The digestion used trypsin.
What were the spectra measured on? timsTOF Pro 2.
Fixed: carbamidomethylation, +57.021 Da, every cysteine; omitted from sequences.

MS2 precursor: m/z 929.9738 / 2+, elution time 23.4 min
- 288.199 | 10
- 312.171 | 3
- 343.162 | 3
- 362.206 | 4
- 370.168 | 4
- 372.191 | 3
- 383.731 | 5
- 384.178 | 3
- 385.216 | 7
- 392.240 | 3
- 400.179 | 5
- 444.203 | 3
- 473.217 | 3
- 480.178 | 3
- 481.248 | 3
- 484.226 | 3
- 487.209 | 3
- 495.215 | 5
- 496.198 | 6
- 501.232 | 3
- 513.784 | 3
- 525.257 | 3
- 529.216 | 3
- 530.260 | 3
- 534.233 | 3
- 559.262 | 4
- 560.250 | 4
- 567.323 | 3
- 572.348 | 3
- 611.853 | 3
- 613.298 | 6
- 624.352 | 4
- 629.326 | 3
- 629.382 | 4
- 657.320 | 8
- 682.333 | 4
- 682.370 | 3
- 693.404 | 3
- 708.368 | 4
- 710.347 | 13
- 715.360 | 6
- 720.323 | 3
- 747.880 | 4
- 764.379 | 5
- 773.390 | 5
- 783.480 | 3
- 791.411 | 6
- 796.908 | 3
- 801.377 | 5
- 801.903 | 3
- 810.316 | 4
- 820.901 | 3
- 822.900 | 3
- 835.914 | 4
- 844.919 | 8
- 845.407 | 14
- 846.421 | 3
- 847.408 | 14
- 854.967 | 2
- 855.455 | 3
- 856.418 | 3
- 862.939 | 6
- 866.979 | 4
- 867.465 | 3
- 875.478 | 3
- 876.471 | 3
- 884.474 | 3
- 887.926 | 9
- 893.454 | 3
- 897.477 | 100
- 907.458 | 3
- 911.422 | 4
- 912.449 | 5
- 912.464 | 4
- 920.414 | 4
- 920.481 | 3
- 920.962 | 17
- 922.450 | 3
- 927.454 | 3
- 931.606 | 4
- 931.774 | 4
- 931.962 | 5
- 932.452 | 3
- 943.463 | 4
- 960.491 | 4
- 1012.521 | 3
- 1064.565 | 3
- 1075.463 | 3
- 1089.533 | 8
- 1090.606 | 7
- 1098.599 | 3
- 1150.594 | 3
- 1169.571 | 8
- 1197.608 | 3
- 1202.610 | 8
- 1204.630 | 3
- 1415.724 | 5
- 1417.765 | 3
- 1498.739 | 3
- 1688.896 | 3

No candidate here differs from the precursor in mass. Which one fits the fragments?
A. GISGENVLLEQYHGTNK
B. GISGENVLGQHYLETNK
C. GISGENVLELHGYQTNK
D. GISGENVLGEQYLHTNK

Option: C; peptide: GISGENVLELHGYQTNK. Matched ions (b and y): 10 for A, 8 for B, 12 for C and 8 for D.

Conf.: 99%
Identified fragments:
343.162 internal ENV
362.206 y3
444.203 b5
629.326 a7
657.320 b7
708.368 y12++
710.347 y6
764.379 y13-NH3++
835.914 y15-H2O++
844.919 y15++
847.408 y7
920.962 parent-H2O++
943.463 y8-NH3
960.491 y8
1012.521 b10
1089.533 y9
1202.610 y10
1415.724 y12